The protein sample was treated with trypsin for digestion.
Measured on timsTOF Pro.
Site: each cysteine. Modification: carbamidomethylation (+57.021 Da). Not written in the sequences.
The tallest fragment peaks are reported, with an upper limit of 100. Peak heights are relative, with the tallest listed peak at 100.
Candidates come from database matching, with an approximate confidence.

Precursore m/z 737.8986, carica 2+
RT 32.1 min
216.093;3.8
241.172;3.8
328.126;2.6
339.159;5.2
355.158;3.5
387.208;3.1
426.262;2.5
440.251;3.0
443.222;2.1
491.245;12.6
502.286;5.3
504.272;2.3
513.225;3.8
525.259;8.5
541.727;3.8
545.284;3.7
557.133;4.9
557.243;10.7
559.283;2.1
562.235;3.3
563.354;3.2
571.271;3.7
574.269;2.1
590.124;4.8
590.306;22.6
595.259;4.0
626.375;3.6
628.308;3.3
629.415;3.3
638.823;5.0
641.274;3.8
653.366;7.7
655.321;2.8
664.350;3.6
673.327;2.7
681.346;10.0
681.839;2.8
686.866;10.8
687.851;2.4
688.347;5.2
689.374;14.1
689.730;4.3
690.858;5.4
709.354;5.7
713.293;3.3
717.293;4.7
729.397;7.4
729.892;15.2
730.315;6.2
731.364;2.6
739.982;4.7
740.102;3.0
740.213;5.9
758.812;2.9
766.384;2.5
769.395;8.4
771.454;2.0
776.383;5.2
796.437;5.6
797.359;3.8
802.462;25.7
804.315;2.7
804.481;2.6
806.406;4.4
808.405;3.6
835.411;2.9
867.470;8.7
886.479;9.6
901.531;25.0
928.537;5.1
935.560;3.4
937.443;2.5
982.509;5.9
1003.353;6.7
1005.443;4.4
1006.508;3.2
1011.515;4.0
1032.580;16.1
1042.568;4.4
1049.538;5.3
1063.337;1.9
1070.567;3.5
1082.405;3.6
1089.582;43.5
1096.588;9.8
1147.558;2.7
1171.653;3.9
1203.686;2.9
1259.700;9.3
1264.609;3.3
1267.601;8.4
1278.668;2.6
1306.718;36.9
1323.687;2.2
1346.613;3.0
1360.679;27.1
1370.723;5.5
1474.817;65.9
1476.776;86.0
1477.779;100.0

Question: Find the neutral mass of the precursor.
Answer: That works out to 1473.783 Da: (m/z − 1.00728) × 2.

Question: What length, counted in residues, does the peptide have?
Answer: 14 amino acid residues.

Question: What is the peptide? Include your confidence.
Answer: NTGLGMVLVVSQEK (prob. 0.99)

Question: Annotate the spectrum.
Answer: 216.093 is b2; 443.222 is b5; 491.245 is y4; 557.243 is b6-NH3; 574.269 is b6; 590.306 is y5; 655.321 is b7-H2O; 673.327 is b7; 689.374 is y6; 729.397 is p-NH3^2; 769.395 is b8-NH3; 802.462 is y7; 867.470 is b9-H2O; 901.531 is y8; 1032.580 is y9; 1089.582 is y10; 1259.700 is y12

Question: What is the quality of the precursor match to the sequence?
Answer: Theoretical m/z = 737.9003, thus error = -2.3 ppm.